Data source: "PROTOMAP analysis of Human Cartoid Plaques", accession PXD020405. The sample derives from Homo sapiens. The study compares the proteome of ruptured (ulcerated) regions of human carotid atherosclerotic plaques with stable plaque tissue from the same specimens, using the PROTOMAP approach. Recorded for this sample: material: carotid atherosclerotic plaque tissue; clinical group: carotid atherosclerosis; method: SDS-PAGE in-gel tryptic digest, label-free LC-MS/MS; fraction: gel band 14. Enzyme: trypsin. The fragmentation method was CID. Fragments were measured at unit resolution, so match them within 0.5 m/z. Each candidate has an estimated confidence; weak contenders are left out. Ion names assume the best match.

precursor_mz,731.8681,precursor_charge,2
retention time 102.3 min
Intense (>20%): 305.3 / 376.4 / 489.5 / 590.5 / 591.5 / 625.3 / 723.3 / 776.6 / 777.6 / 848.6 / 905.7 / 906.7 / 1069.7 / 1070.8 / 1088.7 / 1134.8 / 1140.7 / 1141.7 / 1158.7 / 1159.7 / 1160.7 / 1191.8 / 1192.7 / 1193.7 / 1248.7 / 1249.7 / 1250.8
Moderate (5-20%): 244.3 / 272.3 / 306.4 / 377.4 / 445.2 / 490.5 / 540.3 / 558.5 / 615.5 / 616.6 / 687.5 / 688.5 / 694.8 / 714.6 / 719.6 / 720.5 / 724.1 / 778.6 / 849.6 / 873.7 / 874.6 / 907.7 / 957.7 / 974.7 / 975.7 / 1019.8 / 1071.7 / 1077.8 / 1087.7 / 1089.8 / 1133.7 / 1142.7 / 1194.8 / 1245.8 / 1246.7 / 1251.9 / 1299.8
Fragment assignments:
y3: 305.3
y4: 376.4
y5: 489.5
y6: 590.5
y7: 776.6
y8: 905.7
y10: 1133.7
y11: 1248.7
y11++: 625.3
b4: 445.2
b5: 558.5
b6: 687.5
b7: 873.7
b8: 974.7
b9: 1087.7
b10: 1158.7
b11: 1245.8
b9-H2O: 1069.7
b10-H2O: 1140.7
prec-H2O++: 723.3
y4 isotope: 377.4
Best candidate: TIDDLEE[Carbamidomethyl]TLASAK (0.75) / TIDDLE[Carbamidomethyl]ETLASAK (0.10)
Same sequence; the site is what is uncertain.
Measured neutral mass: 1461.722 Da